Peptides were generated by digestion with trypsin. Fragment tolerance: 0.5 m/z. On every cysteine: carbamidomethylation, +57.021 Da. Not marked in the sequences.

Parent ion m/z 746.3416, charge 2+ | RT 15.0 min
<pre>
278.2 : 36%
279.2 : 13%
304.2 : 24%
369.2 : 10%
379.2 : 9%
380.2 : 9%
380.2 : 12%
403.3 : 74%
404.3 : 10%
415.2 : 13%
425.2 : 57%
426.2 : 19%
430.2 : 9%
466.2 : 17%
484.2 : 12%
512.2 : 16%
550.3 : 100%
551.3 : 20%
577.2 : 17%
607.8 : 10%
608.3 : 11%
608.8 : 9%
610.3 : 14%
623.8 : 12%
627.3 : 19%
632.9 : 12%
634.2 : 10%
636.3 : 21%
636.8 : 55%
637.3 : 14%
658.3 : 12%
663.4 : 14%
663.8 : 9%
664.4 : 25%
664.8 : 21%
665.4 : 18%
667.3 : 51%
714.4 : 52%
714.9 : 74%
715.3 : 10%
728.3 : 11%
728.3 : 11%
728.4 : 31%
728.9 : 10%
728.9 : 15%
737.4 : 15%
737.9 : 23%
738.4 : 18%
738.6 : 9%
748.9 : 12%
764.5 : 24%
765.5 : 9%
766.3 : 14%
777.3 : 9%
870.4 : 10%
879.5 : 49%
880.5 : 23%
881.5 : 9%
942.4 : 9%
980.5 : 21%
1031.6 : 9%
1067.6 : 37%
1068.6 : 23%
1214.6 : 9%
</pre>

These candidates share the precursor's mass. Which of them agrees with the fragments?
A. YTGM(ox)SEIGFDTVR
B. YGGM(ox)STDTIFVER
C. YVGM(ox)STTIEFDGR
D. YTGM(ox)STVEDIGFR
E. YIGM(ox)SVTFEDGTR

B
In terms of matched b and y ions, the counts are 4 for A, 17 for B, 1 for C, 3 for D and 4 for E.

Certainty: confident, 99%
Fragment annotation: 278.2 -> b_3; 304.2 -> y_2; 403.3 -> y_3; 404.3 -> y_3+i; 425.2 -> b_4; 426.2 -> b_4+i; 484.2 -> a_5; 512.2 -> b_5; 550.3 -> y_4; 551.3 -> y_4+i; 607.8 -> y_10²⁺; 636.3 -> y_11²⁺; 663.4 -> y_5; 664.8 -> y_12²⁺; 728.4 -> b_7; 737.4 -> prec-H2O²⁺; 764.5 -> y_6; 765.5 -> y_6+i; 879.5 -> y_7; 880.5 -> y_7+i; 942.4 -> b_9; 980.5 -> y_8; 1067.6 -> y_9; 1068.6 -> y_9+i; 1214.6 -> y_10